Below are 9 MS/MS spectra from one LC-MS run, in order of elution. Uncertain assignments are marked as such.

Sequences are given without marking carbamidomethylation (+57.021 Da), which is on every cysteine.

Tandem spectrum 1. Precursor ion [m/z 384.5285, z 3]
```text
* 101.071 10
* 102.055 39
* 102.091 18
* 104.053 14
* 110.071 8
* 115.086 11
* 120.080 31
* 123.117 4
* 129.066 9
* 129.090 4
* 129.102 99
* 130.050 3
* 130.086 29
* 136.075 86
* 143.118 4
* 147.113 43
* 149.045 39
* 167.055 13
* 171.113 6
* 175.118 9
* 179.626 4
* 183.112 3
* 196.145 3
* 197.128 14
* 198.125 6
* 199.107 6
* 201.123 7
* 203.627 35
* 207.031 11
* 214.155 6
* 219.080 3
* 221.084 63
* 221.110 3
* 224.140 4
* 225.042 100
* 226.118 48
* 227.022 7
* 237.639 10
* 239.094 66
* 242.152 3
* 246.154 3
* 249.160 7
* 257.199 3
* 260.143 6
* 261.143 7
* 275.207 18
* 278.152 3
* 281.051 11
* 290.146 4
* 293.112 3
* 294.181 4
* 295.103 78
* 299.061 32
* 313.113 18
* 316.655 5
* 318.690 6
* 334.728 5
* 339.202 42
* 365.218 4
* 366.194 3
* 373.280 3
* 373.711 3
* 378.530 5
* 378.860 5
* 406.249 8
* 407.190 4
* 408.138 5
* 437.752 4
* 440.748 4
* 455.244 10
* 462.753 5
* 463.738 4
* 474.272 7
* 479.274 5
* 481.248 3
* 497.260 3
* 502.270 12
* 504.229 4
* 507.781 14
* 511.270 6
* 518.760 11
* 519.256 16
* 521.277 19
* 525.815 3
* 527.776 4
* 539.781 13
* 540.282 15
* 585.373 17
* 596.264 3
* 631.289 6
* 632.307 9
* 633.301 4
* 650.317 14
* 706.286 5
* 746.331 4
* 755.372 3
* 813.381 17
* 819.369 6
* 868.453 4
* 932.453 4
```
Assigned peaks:
mz,ion
147.113,y1 +K
275.207,y2 +K
406.249,y3 +M
203.627,y3(2+)
521.277,y4 +D
261.143,y4(2+)
650.317,y5 +E
813.381,y6 +Y
407.190,y6(2+)
463.738,y7(2+) +L
226.118,b2 +PQ
339.202,b3 +L
502.270,b4 +Y
746.331,b6 +ED
129.102,y1-18
130.086,y1-17
257.199,y2-18
632.307,y5-18
316.655,y5-18(2+)
518.760,y8-18(2+)
519.256,y8-17(2+)
198.125,a2
474.272,a4
378.530,prec-18(3+)
378.860,prec-17(3+)
408.138,int YED
101.071,immonium Q
102.055,immonium E
104.053,immonium M
136.075,immonium Y
Ranked matches:
  PQLYEDMKK [99%]
Monoisotopic mass: 1150.5692 Da
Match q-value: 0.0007
Residues the ladder does not order: P1-Q2

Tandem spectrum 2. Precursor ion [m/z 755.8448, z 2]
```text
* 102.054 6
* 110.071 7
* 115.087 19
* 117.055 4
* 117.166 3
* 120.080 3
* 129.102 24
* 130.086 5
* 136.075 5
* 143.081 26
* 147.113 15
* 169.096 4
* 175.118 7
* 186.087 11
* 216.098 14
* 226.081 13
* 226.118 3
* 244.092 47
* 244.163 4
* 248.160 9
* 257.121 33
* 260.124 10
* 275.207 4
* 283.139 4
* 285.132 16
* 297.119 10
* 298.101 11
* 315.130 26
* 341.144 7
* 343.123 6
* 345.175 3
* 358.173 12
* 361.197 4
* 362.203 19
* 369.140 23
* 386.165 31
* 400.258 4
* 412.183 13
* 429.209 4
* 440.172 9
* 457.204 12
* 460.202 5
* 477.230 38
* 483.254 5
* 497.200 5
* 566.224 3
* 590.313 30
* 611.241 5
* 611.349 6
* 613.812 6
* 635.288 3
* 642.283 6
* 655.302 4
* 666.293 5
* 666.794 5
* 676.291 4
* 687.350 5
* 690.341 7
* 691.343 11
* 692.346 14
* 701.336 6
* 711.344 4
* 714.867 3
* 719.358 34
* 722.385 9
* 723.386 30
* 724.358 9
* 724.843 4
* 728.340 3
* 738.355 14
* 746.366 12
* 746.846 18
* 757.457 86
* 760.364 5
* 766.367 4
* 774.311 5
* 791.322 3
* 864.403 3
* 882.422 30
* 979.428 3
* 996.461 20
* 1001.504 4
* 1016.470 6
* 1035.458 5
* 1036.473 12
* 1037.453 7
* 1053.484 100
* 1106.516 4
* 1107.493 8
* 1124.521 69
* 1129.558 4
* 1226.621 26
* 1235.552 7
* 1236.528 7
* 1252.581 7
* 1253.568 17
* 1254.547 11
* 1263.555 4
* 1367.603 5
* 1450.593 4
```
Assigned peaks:
mz,ion
147.113,y1 +K
248.160,y2 +T
362.203,y3 +N
477.230,y4 +D
590.313,y5 +I
719.358,y6 +E
882.422,y7 +Y
996.461,y8 +N
1053.484,y9 +G
1124.521,y10 +A
1253.568,y11 +E
1367.603,y12 +N
143.081,b2 +AA
257.121,b3 +N
386.165,b4 +E
457.204,b5 +A
129.102,y1-18
130.086,y1-17
345.175,y3-17
460.202,y4-17
864.403,y7-18
979.428,y8-17
1106.516,y10-18
1107.493,y10-17
1235.552,y11-18
1236.528,y11-17
369.140,b4-17
440.172,b5-17
497.200,b6-17
611.241,b7-17
774.311,b8-17
115.087,a2
358.173,a4
429.209,a5
186.087,int AN
216.098,int NT
226.081,int NE-18
244.092,int NE
297.119,int ANE-18
315.130,int ANE
102.054,immonium E
136.075,immonium Y
Ranked matches:
  AANEAGNYEIDNTK isolated at M+1 [99%]
Monoisotopic mass: 1508.6743 Da
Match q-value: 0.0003
Source protein: GIY-YIG nuclease family protein (DWX27_01960, A0A415NFI0)
Protein positions: 135-148
Residues the ladder does not order: none

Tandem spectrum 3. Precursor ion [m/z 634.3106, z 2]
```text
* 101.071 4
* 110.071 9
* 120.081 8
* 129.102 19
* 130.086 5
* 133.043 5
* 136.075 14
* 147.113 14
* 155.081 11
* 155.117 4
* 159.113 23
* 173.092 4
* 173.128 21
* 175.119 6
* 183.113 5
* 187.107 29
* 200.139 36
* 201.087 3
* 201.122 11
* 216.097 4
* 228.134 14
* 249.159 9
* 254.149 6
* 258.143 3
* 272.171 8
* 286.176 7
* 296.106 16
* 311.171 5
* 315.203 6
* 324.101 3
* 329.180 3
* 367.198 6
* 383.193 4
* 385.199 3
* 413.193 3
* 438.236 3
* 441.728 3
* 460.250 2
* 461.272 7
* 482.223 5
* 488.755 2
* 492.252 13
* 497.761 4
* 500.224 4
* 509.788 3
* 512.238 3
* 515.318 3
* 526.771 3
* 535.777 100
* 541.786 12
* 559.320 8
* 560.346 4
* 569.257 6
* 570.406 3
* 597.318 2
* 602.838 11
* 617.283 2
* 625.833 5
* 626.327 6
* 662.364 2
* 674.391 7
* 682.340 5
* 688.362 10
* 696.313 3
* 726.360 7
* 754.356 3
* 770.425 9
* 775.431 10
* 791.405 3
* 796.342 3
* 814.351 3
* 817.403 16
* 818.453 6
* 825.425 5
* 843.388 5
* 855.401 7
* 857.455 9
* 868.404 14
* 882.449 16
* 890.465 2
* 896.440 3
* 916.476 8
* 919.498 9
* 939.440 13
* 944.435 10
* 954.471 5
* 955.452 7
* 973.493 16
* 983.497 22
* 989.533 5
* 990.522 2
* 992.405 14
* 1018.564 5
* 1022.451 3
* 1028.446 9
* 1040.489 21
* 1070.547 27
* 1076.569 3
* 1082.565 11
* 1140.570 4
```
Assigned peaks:
mz,ion
147.113,y1 +K
367.198,y3 +GY
482.223,y4 +N(+0.98)
569.257,y5 +S
682.340,y6 +L
868.404,y8 +GE
939.440,y9 +A
1040.489,y10 +T
228.134,b2 +NL
329.180,b3 +T
129.102,y1-18
130.086,y1-17
512.238,y10-17(2+)
311.171,b3-18
383.193,b4-17
200.139,a2
136.075,immonium Y
Ranked matches:
  NLTAGELSN(+0.98)GYK [99%]
Monoisotopic mass: 1266.6092 Da
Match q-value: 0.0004
Residues the ladder does not order: N1-L2, G5-E6, G10-Y11

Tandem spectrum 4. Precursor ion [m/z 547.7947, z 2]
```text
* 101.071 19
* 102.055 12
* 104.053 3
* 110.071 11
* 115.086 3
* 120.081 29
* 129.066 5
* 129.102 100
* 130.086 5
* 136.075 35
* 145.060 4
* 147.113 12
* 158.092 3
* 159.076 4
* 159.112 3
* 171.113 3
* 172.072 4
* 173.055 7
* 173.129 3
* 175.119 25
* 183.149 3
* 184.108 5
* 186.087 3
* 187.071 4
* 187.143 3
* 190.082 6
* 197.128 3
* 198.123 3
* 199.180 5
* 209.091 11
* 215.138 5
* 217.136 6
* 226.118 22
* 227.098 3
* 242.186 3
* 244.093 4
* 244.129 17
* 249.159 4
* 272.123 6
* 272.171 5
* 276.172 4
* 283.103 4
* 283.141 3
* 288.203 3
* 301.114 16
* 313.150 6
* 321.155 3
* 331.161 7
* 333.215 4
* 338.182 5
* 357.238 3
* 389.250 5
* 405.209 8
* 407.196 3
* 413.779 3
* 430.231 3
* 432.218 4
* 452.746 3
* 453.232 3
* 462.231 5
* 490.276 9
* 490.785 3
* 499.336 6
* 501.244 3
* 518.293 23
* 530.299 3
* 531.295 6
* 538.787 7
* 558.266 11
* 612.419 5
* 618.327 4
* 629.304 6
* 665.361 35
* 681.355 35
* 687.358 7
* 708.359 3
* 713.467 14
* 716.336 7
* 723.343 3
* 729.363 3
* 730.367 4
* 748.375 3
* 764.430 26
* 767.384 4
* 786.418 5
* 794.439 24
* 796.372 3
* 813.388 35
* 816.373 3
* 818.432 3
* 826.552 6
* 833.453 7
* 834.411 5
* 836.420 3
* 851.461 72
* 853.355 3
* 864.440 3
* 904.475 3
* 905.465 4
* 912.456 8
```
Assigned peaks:
mz,ion
175.119,y1 +R
288.203,y2 +L
389.250,y3 +T
518.293,y4 +E
665.361,y5 +F
764.430,y6 +V
851.461,y7 +S
244.129,b2 +DK
331.161,b3 +S
430.231,b4 +V
158.092,y1-17
833.453,y7-18
226.118,b2-18
313.150,b3-18
538.787,prec-18(2+)
102.055,immonium E
120.081,immonium F
Ranked matches:
  DKSVFETLR [99%]
Monoisotopic mass: 1093.5768 Da
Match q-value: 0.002
Residues the ladder does not order: D1-K2

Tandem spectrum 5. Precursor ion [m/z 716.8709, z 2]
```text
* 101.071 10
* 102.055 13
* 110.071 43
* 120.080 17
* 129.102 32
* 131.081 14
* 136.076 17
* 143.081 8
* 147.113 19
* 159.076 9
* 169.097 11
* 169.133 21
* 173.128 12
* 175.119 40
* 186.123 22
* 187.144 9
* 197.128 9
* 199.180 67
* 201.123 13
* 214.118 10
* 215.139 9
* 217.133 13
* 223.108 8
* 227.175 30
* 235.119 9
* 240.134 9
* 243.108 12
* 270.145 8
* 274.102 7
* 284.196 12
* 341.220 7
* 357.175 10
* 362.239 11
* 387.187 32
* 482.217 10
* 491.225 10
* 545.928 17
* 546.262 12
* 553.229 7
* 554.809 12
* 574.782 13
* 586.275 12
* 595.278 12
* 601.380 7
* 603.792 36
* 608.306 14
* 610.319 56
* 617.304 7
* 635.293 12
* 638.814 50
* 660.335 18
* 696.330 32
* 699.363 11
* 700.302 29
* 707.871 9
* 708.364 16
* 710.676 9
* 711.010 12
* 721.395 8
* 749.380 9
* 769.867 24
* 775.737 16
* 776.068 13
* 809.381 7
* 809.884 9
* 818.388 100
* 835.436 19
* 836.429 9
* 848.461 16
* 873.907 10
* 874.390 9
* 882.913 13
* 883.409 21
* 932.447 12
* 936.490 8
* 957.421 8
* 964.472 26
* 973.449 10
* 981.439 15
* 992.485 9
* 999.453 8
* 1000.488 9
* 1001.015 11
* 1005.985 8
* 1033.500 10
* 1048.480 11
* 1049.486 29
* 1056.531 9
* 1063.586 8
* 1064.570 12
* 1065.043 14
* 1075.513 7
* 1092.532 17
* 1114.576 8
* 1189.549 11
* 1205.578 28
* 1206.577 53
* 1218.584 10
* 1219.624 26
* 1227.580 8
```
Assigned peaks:
mz,ion
147.113,y1 +K
362.239,y3 +SK
608.306,y5 +MD
721.395,y6 +I
835.436,y7 +N
964.472,y8 +E
1092.532,y9 +Q
1206.577,y10 +N
603.792,y10(2+)
660.335,y11(2+) +L
227.175,b2 +LL
341.220,b3 +N
129.102,y1-18
1075.513,y9-17
1189.549,y10-17
595.278,y10-17(2+)
199.180,a2
707.871,prec-18(2+)
708.364,prec-17(2+)
357.175,int ENI
101.071,immonium Q
102.055,immonium E
Ranked matches:
  LLNQENIMDSKK [99%]
Monoisotopic mass: 1431.7392 Da
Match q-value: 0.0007
Source protein: Elongation factor Ts (tsf, A0A412XYZ8)
Protein positions: 293-304
Residues the ladder does not order: M8-D9, S10-K11

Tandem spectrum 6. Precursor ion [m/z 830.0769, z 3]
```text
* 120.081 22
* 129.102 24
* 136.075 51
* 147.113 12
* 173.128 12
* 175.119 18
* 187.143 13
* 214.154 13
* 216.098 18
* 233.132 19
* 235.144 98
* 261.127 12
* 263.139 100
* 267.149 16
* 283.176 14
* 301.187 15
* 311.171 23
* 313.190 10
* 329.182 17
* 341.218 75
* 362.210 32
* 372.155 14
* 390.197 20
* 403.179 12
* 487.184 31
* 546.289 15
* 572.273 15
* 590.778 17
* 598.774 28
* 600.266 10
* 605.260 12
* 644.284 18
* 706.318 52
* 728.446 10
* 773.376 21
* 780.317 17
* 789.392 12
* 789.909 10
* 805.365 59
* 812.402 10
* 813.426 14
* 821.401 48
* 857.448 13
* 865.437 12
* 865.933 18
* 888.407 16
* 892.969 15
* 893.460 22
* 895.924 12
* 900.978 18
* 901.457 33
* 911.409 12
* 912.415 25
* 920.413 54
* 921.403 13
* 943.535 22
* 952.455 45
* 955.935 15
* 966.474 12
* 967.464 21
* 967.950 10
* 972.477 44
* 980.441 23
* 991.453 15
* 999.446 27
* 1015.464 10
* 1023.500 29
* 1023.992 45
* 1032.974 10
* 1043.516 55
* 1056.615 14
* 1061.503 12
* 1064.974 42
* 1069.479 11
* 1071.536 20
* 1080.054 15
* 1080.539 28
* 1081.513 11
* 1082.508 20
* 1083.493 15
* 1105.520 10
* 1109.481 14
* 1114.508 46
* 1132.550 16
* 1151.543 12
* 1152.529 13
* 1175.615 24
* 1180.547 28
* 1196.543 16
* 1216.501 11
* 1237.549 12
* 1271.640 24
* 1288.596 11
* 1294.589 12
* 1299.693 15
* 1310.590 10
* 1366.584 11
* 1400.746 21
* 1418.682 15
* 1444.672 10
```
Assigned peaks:
mz,ion
147.113,y1 +K
1151.543,y12
1288.596,y13 +H
1444.672,y15 +GV
865.437,y18(2+) +SVV
966.474,y20(2+) +MA
1023.992,y21(2+) +N(+0.98)
1080.539,y22(2+) +I
216.098,b3 +AGS
329.182,b4 +I
129.102,y1-18
1015.464,y21-17(2+)
1071.536,y22-18(2+)
311.171,b4-18
301.187,a4
136.075,immonium Y
865.933,y18(2+) 13C
Ranked matches:
  AGSIIN(+0.98)MASVVGVHGNAGQANYAASK [50%]
  AGSIINMASVVGVHGNAGQAN(+0.98)YAASK [5%]
  AGSIINMASVVGVHGNAGQANYAASK isolated at M+1 [5%]
  something unlisted [40%]

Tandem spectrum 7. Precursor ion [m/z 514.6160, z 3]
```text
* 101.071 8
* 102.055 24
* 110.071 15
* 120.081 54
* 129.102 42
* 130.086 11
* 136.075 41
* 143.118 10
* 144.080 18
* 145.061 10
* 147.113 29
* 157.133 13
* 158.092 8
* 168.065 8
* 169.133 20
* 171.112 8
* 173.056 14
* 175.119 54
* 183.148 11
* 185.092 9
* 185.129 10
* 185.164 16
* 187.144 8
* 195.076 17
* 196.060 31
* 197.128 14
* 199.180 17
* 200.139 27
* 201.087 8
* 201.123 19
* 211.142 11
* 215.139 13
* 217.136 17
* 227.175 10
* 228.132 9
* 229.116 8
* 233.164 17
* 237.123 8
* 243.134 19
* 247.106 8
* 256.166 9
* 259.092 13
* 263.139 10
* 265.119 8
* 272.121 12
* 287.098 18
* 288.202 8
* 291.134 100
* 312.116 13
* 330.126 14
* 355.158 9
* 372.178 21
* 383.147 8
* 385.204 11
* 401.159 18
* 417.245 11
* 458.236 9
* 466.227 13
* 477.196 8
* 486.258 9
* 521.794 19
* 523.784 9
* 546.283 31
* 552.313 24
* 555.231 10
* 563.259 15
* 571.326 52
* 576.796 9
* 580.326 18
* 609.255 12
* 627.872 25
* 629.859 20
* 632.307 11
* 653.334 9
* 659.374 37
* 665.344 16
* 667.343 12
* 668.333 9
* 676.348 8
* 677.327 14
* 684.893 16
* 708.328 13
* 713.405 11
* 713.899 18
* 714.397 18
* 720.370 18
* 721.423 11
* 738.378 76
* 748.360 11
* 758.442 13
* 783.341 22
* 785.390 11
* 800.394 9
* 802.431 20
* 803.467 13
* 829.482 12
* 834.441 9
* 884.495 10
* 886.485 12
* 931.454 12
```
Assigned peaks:
mz,ion
175.119,y1 +R
563.259,y4 +CLD
676.348,y5 +L
886.485,y7 +PL
521.794,y8(2+) +R
571.326,y9(2+) +V
627.872,y10(2+) +I
684.893,y11(2+) +N
713.405,y12(2+) +G
173.056,b2 +N(+0.98)G
287.098,b3 +N
158.092,y1-17
145.061,a2
Ranked matches:
  N(+0.98)GNIVRPLLCLDR isolated at M+1 [90%]
Monoisotopic mass: 1539.8191 Da
Source protein: tRNA(Ile)-lysidine synthase (tilS, A0A3E4I4R6)
Protein positions: 153-165
Residues the ladder does not order: P7-L8, C10-D12

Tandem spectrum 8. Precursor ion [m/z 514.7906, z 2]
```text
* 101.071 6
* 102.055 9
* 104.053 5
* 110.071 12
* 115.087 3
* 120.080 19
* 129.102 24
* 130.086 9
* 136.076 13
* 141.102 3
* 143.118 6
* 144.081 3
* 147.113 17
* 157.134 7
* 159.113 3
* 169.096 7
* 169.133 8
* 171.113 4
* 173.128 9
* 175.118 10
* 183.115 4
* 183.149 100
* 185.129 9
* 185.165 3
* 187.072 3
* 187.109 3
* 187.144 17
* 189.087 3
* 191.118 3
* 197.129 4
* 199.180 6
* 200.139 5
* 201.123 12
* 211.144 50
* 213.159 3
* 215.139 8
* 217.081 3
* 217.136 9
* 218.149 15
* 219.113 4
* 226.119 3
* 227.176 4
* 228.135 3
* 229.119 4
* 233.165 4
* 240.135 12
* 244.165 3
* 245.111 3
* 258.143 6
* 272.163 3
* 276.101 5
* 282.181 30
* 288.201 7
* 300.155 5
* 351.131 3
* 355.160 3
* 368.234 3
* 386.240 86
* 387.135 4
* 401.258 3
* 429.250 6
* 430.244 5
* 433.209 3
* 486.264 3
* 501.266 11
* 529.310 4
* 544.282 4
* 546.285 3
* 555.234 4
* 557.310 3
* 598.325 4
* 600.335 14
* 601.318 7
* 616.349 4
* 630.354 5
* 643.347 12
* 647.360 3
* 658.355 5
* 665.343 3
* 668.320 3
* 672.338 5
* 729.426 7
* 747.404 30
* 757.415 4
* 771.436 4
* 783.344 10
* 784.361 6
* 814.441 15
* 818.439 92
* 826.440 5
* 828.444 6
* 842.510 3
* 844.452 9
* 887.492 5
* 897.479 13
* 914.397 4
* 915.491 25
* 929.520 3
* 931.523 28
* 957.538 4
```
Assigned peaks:
mz,ion
147.113,y1 +K
218.149,y2 +A
386.240,y4 +PA
501.266,y5 +D
600.335,y6 +V
747.404,y7 +F
818.439,y8 +A
931.523,y9 +L
211.144,b2 +PL
282.181,b3 +A
429.250,b4 +F
643.347,b6 +VD
129.102,y1-18
130.086,y1-17
200.139,y2-18
201.123,y2-17
272.163,y3-17
183.149,a2
141.102,int PA-28
157.134,int LA-28
169.096,int PA
185.129,int LA
191.118,int AF-28
219.113,int AF
240.135,int PAA
355.160,int DPAA
433.209,int AFVD
120.080,immonium F
Ranked matches:
  PLAFVDPAAK [99%]
Monoisotopic mass: 1027.5702 Da
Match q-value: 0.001
Residues the ladder does not order: P7-A8

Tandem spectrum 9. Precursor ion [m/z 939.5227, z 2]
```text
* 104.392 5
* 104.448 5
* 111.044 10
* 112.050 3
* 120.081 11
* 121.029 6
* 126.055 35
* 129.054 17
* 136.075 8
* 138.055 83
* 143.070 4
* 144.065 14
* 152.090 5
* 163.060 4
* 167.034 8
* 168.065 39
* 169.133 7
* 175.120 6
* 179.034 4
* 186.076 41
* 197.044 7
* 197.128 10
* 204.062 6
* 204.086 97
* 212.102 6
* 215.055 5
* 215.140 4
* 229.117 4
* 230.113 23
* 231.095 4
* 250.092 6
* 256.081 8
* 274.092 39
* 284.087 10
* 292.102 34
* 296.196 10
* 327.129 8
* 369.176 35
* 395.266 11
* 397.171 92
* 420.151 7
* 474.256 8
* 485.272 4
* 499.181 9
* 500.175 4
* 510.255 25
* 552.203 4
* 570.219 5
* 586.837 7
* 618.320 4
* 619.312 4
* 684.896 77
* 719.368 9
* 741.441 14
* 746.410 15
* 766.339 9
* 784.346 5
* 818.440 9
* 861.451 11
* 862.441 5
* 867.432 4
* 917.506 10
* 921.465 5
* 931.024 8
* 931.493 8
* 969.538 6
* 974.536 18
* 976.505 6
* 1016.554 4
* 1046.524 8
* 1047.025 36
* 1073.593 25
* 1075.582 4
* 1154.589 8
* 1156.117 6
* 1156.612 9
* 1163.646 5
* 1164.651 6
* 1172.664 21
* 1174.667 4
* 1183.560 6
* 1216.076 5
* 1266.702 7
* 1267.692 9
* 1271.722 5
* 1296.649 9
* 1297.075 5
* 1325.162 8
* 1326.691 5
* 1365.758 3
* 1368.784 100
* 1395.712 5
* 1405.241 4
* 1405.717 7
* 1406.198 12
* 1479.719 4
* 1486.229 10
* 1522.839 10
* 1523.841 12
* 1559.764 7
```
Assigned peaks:
mz,ion
175.120,y1 +R
618.320,y5
746.410,y6 +K
861.451,y7 +D
974.536,y8 +I
1073.593,y9 +V
1172.664,y10 +V
586.837,y10(2+)
1271.722,y11 +V
1368.784,y12 +P
684.896,y12(2+)
741.441,y13(2+) +L
284.087,b3 +EN(-17.03)G
397.171,b4 +L
510.255,b5 +L
369.176,a4
296.196,int PVV
395.266,int PVVV
Ranked matches:
  EN(-17.03)GLLPVVVIDKELSNR [70%]
  something unlisted [30%]

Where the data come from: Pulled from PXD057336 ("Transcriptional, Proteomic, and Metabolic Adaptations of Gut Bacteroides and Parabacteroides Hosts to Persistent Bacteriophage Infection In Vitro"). The study asks how gut Bacteroides and Parabacteroides hosts adapt to persistent phage infection (crAss-like and other phages), allowing phage and host to coexist. Four phage-host pairs were serially co-cultured with phage, or without phage as controls, for 5 days in FAB medium, with 4 biological replicates each. Cell pellets and culture supernatants were collected at mid-log phase on day 5 for proteomics. enzyme=trypsin. Instrument = Orbitrap Exploris 480; fragmentation = HCD.